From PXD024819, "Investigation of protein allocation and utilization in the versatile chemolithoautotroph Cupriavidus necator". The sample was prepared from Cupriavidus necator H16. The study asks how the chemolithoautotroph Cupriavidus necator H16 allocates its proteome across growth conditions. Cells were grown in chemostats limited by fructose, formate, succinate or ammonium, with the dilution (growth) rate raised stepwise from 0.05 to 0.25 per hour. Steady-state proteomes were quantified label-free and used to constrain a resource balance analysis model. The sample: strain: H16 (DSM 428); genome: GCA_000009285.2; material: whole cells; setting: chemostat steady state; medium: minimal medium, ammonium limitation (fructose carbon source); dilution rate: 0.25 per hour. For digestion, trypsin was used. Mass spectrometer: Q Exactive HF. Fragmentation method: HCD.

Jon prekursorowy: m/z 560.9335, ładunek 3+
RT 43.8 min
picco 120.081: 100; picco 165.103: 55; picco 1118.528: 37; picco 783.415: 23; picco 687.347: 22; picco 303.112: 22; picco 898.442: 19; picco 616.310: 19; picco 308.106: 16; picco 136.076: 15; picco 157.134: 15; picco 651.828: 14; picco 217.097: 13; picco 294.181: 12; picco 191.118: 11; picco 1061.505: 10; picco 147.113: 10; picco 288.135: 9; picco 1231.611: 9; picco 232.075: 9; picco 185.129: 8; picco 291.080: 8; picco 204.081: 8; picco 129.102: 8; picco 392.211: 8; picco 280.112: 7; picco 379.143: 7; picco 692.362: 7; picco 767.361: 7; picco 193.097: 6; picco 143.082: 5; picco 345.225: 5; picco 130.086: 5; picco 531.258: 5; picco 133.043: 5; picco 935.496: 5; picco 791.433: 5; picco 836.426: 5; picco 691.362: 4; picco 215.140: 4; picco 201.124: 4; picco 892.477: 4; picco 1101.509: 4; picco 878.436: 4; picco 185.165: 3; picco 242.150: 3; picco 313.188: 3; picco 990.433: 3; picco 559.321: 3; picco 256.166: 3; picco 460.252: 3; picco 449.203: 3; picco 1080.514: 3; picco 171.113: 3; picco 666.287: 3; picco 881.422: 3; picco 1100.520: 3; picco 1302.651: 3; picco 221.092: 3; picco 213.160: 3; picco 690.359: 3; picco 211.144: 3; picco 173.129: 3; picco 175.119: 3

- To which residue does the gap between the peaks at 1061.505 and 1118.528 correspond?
  The step is 57.023; glycine (G) has residue mass 57.021 and matches it.

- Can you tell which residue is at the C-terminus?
  Lysine, symbol K.

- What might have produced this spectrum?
  FC[Carbamidomethyl]AALGYDGFREFK [confident]

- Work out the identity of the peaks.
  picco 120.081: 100 immonium F; picco 165.103: 55 none; picco 1118.528: 37 y9; picco 783.415: 23 y6; picco 687.347: 22 y12 2+; picco 303.112: 22 int(C[Carbamidomethyl]AA); picco 898.442: 19 y7; picco 616.310: 19 y10 2+; picco 308.106: 16 b2; picco 136.076: 15 immonium Y; picco 157.134: 15 int(AL-CO); picco 651.828: 14 y11 2+; picco 217.097: 13 none; picco 294.181: 12 y2; picco 191.118: 11 none; picco 1061.505: 10 y8; picco 147.113: 10 y1; picco 288.135: 9 none; picco 1231.611: 9 y10; picco 232.075: 9 int(C[Carbamidomethyl]A); picco 185.129: 8 int(AL); picco 291.080: 8 none; picco 204.081: 8 int(C[Carbamidomethyl]A-CO); picco 129.102: 8 y1-H2O; picco 392.211: 8 y6 2+; picco 280.112: 7 a2; picco 379.143: 7 b3; picco 692.362: 7 none; picco 767.361: 7 y13 2+; picco 193.097: 6 int(GY-CO); picco 143.082: 5 int(AA); picco 345.225: 5 none; picco 130.086: 5 y1-NH3; picco 531.258: 5 y8 2+; picco 133.043: 5 immonium C(cam); picco 935.496: 5 none; picco 791.433: 5 none; picco 836.426: 5 none; picco 691.362: 4 none; picco 215.140: 4 none; picco 201.124: 4 none; picco 892.477: 4 none; picco 1101.509: 4 y9-NH3; picco 878.436: 4 none; picco 185.165: 3 none; picco 242.150: 3 int(ALG); picco 313.188: 3 int(AALG); picco 990.433: 3 none; picco 559.321: 3 none; picco 256.166: 3 int(AAL); picco 460.252: 3 none; picco 449.203: 3 int(LGYD); picco 1080.514: 3 none; picco 171.113: 3 int(LG); picco 666.287: 3 none; picco 881.422: 3 y7-NH3; picco 1100.520: 3 y9-H2O; picco 1302.651: 3 y11; picco 221.092: 3 int(GY); picco 213.160: 3 none; picco 690.359: 3 none; picco 211.144: 3 none; picco 173.129: 3 none; picco 175.119: 3 none

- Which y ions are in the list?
  y1, y2, y6, y7, y8, y9, y10, y11, y12 and y13.

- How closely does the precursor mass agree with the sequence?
  m/z calculated: 560.9328. Resulting error: +1.2 ppm.

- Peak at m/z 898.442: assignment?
  The ion at m/z 898.442 is y7, corresponding to the last 7 residues (DGFREFK), charge 1+.